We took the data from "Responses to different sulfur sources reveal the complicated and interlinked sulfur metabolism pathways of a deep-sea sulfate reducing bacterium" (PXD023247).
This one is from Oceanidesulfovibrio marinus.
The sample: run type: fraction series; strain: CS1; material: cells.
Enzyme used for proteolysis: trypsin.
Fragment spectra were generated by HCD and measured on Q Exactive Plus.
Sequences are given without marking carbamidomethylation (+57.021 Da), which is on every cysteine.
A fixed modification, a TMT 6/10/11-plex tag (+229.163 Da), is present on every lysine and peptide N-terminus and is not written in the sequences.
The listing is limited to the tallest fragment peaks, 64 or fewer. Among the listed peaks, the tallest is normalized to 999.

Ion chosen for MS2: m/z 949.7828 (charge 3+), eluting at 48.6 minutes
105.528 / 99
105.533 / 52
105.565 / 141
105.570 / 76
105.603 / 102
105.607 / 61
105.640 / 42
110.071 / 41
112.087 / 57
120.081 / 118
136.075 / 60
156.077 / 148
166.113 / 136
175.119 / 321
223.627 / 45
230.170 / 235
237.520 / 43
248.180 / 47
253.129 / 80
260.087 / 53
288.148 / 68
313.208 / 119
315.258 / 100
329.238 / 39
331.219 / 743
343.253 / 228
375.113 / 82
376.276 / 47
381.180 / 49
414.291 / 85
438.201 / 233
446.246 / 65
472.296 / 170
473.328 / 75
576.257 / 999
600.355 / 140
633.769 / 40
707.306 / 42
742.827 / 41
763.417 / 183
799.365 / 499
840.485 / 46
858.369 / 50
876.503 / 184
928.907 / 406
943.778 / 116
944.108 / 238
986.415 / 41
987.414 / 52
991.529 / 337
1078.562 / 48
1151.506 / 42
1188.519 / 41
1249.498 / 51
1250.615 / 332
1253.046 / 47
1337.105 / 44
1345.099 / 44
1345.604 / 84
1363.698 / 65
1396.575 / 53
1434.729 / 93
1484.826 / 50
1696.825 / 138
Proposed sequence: LEQYIDSGDLAFDFENGEEDRR, firm, 99%
Elemental formula: C120[13C]4H184N31[15N]O45 | Monoisotopic mass: 2846.3198 Da | Cleavages seen: 18 of 21 | Taxon: Oceanidesulfovibrio marinus | Residues the ladder does not order: G8-D9, F14-E15, G17-E18
Ions assigned: imm(R-NH3) 112.09 | imm(F) 120.08 | imm(Y) 136.08 | y2++ 166.11 | y1 175.12 | y3++ 223.63 | cleaved tag 230.17 | int. DSG 260.09 | y4++ 288.15 | y2-H2O 313.21 | a1 315.26 | y2 331.22 | b1 343.25 | int. DSGD 375.11 | y6++ 381.18 | y7++ 438.20 | y3 446.25 | b2 472.30 | y9++ 576.26 | b3 600.36 | y10++ 633.77 | y11++ 707.31 | y12++ 742.83 | b4 763.42 | y13++ 799.37 | y7-NH3 858.37 | b5 876.50 | y16++ 928.91 | prec-H2O+++ 943.78 | prec-NH3+++ 944.11 | y17++ 986.42 | y8-NH3 987.41 | b6 991.53 | b7 1078.56 | y9 1151.51 | y20++ 1188.52 | y10-NH3 1249.50 | b9 1250.62 | y21++ 1253.05 | b21++ 1337.11 | b10 1363.70 | y11-NH3 1396.58 | b11 1434.73 | b13 1696.83